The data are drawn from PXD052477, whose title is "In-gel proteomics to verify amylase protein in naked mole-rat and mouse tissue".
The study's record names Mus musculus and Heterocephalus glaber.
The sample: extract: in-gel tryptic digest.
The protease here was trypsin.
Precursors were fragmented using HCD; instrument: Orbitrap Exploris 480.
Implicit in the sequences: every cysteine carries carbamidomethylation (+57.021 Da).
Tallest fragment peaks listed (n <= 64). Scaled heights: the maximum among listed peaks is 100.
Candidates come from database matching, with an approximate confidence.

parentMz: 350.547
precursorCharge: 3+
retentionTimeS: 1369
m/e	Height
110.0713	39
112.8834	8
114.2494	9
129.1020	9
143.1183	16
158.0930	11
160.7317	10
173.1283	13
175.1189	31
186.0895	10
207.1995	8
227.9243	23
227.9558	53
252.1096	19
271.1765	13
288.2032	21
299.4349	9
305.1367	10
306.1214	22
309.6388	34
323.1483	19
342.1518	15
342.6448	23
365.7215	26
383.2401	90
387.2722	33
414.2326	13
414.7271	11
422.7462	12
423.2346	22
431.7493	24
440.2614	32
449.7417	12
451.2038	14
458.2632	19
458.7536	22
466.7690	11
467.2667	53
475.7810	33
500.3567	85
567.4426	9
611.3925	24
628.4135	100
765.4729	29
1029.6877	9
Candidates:
* VANHQLVLR | high, 99%
Calculated monoisotopic mass: 1048.6142 Da
Explained intensity: 62%
Bonds covered: 8 of 8
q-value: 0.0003
Order taken from the database: none
Ions assigned: 628.4135 [y5]; 383.2401 [y6²⁺]; 500.3567 [y4]; 467.2667 [y8-NH3²⁺]; 110.0713 [imm. H]; 475.7810 [y8²⁺]; 387.2722 [y3]; 440.2614 [y7²⁺]; 175.1189 [y1]; 765.4729 [y6]; 611.3925 [y5-NH3]; 431.7493 [y7-NH3²⁺]; 288.2032 [y2]; 323.1483 [int(ANH)]; 252.1096 [int(NH)]; 143.1183 [a2]; 451.2038 [int(ANHQ)]; 271.1765 [y2-NH3]; 158.0930 [y1-NH3]